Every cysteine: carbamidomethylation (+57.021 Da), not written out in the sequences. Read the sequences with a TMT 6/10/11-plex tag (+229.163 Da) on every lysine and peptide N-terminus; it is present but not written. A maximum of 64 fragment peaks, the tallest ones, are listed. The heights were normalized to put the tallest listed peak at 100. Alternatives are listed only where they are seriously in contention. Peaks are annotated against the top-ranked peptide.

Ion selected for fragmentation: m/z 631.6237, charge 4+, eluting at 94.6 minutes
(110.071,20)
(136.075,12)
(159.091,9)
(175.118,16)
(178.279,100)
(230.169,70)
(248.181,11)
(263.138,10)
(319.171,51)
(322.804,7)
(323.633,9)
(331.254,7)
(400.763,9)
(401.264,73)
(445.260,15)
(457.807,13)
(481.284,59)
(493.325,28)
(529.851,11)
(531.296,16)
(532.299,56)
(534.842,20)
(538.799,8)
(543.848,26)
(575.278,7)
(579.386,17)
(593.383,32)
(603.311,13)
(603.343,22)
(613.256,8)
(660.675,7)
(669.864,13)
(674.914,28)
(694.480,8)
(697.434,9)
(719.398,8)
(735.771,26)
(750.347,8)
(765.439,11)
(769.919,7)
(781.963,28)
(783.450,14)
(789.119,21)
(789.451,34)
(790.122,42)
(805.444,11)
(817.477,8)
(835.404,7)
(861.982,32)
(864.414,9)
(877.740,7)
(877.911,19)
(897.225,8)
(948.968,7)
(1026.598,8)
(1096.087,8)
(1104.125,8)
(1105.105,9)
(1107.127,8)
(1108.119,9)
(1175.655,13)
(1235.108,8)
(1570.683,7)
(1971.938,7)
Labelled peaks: 175.118: y1; 319.171: y3; 481.284: y7 2+; 538.799: y8 2+; 1175.655: y9; 669.864: y10 2+; 719.398: y11 2+; 769.919: y12 2+; 805.444: y13 2+; 861.982: y14 2+; 401.264: b3 2+; 457.807: b4 2+; 493.325: b5 2+; 543.848: b6 2+; 593.383: b7 2+; 674.914: b8 2+; 781.963: b10 2+; 817.477: b11 2+; 697.434: b13 3+; 735.771: b14 3+; 534.842: b6-H2O 2+; 263.138: int(VY); 136.075: imm Y; 230.169: cleaved tag
What it could be:
* VKDLATVYVDAVKDSGR - high, 99%
Modifications: only the fixed ones
Monoisotopic mass: 2522.4677 Da
Matched intensity: 49%
Bond coverage: 12 of 16
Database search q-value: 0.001
From protein: Apolipoprotein A-I (APOA1, P02648)
Measured neutral mass: 2522.466 Da
Order not shown by the fragments: V1-D3, V12-K13, S15-G16

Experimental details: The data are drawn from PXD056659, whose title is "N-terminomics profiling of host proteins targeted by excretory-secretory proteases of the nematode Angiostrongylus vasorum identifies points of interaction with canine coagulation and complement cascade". Organisms in this study: Canis lupus familiaris and Angiostrongylus vasorum. The sample: material: plasma (citrate); health: healthy; tmt channels: Angiostrongylus vasorum ESP-treated and PBS control, 5 dogs each; extract: post-polymer N-terminal peptides (TAILS). Enzyme used for proteolysis: trypsin. Note that the data were acquired on Orbitrap Fusion Lumos with HCD fragmentation.